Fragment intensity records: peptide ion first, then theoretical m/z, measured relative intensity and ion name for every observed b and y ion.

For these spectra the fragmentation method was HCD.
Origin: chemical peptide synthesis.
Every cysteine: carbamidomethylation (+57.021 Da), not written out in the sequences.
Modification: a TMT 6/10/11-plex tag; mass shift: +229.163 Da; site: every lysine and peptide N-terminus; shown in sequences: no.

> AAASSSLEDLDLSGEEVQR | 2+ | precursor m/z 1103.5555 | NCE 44
mz=1289.642 int=6 <b11>
mz=1260.607 int=4 <y11>
mz=1174.615 int=2 <b10>
mz=1145.580 int=14 <y10>
mz=1061.531 int=20 <b9>
mz=1032.496 int=3 <y9>
mz=946.504 int=8 <b8>
mz=917.469 int=44 <y8>
mz=882.418 int=1 <y16++>
mz=817.462 int=11 <b7>
mz=804.385 int=9 <y7>
mz=717.353 int=7 <y6>
mz=704.378 int=34 <b6>
mz=660.331 int=2 <y5>
mz=617.346 int=24 <b5>
mz=531.289 int=19 <y4>
mz=530.314 int=32 <b4>
mz=443.282 int=47 <b3>
mz=402.246 int=25 <y3>
mz=372.244 int=85 <b2>
mz=303.178 int=13 <y2>
mz=301.207 int=100 <b1>
mz=175.119 int=60 <y1>

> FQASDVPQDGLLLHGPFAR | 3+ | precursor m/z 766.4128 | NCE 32
mz=1613.874 int=1 <b13>
mz=1500.790 int=2 <b12>
mz=1420.770 int=6 <y13>
mz=1387.706 int=3 <b11>
mz=1323.717 int=3 <y12>
mz=1274.621 int=5 <b10>
mz=1217.600 int=5 <b9>
mz=1195.658 int=10 <y11>
mz=1102.573 int=2 <b8>
mz=1080.631 int=11 <y10>
mz=1062.060 int=2 <b18++>
mz=1023.610 int=4 <y9>
mz=910.526 int=22 <y8>
mz=904.481 int=2 <b15++>
mz=877.462 int=100 <b6>
mz=875.970 int=4 <b14++>
mz=797.442 int=35 <y7>
mz=778.393 int=96 <b5>
mz=710.888 int=44 <y13++>
mz=684.358 int=57 <y6>
mz=663.366 int=5 <b4>
mz=662.362 int=2 <y12++>
mz=598.333 int=5 <y11++>
mz=576.334 int=8 <b3>
mz=547.299 int=65 <y5>
mz=540.819 int=18 <y10++>
mz=505.297 int=10 <b2>
mz=490.277 int=13 <y4>
mz=455.767 int=10 <y8++>
mz=399.224 int=11 <y7++>
mz=377.239 int=6 <b1>
mz=342.682 int=33 <y6++>
mz=246.156 int=2 <y2>
mz=175.119 int=9 <y1>

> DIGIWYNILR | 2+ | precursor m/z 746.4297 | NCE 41
mz=1147.662 int=46 <y9>
mz=1091.572 int=28 <b7>
mz=1034.578 int=22 <y8>
mz=977.529 int=24 <b6>
mz=864.473 int=15 <y6>
mz=814.466 int=60 <b5>
mz=678.393 int=8 <y5>
mz=628.387 int=94 <b4>
mz=515.303 int=63 <b3>
mz=458.281 int=21 <b2>
mz=401.287 int=7 <y3>
mz=345.197 int=100 <b1>
mz=288.203 int=10 <y2>
mz=175.119 int=79 <y1>

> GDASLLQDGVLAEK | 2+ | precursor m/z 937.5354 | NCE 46
mz=1185.631 int=2 <b10>
mz=1086.563 int=8 <b9>
mz=1029.541 int=12 <b8>
mz=960.556 int=1 <y7>
mz=914.514 int=6 <b7>
mz=845.529 int=6 <y6>
mz=788.508 int=2 <y5>
mz=786.456 int=20 <b6>
mz=689.440 int=10 <y4>
mz=673.372 int=51 <b5>
mz=576.355 int=18 <y3>
mz=560.288 int=100 <b4>
mz=505.318 int=15 <y2>
mz=473.256 int=43 <b3>
mz=402.219 int=100 <b2>
mz=376.276 int=35 <y1>
mz=287.192 int=12 <b1>